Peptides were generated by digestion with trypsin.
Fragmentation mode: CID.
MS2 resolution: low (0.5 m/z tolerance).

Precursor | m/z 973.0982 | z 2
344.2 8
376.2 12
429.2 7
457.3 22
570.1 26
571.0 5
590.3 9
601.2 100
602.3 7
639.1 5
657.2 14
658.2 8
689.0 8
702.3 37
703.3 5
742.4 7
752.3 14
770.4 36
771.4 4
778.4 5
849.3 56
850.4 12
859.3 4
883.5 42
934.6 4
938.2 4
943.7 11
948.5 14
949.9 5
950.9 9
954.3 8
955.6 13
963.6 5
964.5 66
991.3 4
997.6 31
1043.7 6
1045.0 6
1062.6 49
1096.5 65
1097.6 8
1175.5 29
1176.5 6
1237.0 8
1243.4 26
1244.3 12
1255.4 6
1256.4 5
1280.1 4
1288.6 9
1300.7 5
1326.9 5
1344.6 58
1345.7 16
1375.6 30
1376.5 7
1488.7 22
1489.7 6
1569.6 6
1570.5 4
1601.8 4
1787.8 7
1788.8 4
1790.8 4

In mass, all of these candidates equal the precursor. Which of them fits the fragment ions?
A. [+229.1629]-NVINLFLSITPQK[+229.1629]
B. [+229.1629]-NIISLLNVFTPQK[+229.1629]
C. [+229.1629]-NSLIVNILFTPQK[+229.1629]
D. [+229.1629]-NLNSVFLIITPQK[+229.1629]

B, that is, [+229.1629]-NIISLLNVFTPQK[+229.1629]. The number of matched b and y ions is 10 for A, 22 for B, 12 for C and 12 for D.

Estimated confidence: high
Fragment ions:
  344.2 b1
  376.2 y1
  429.2 a2
  457.3 b2
  570.1 b3
  571.0 b3 M+1
  601.2 y3
  602.3 y3 M+1
  639.1 b4-H2O
  657.2 b4
  658.2 b4 M+1
  702.3 y4
  703.3 y4 M+1
  742.4 a5
  752.3 b5-H2O
  770.4 b5
  771.4 b5 M+1
  849.3 y5
  850.4 y5 M+1
  883.5 b6
  948.5 y6
  997.6 b7
  1062.6 y7
  1096.5 b8
  1097.6 b8 M+1
  1175.5 y8
  1176.5 y8 M+1
  1243.4 b9
  1244.3 b9 M+1
  1288.6 y9
  1344.6 b10
  1345.7 b10 M+1
  1375.6 y10
  1376.5 y10 M+1
  1488.7 y11
  1489.7 y11 M+1
  1569.6 b12
  1570.5 b12 M+1
  1601.8 y12